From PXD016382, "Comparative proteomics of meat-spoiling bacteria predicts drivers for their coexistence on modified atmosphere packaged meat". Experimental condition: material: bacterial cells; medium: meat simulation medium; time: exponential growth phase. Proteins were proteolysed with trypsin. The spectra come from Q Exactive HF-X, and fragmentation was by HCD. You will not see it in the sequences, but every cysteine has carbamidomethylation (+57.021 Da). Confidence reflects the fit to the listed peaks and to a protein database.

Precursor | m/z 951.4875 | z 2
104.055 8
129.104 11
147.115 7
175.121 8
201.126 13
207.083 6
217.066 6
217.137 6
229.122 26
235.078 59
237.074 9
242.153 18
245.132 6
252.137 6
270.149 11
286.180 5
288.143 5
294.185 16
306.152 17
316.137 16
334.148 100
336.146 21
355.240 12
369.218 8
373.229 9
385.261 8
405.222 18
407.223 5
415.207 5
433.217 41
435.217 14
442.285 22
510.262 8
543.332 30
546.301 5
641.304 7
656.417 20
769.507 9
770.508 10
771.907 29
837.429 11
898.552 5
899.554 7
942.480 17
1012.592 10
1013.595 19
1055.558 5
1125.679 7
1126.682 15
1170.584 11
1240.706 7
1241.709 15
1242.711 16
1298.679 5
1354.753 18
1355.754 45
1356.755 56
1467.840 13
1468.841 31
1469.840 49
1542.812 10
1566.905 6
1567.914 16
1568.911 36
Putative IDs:
1) EVMPFKDLTTVMSEFK - 0.99
Calculated monoisotopic mass: 1900.9315 Da
Mass error: +15.2 ppm
Explained intensity: 19%
Backbone bonds with an ion: 9 of 15
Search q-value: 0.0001
Protein: Probable DNA-directed RNA polymerase subunit delta (rpoE, A0A1D2LST6)
Protein's organism: Brochothrix thermosphacta
Observed mass: 1900.960 Da
Fragment ions:
147.115,y1
294.185,y2
510.262,y4
641.304,y5
1055.558,y9
1170.584,y10
1298.679,y11
1542.812,y13
771.907,y13^2+
837.429,y14^2+
229.122,b2
129.104,y1-18
405.222,y3-18
201.126,a2
942.480,precursor-18^2+
104.055,immonium M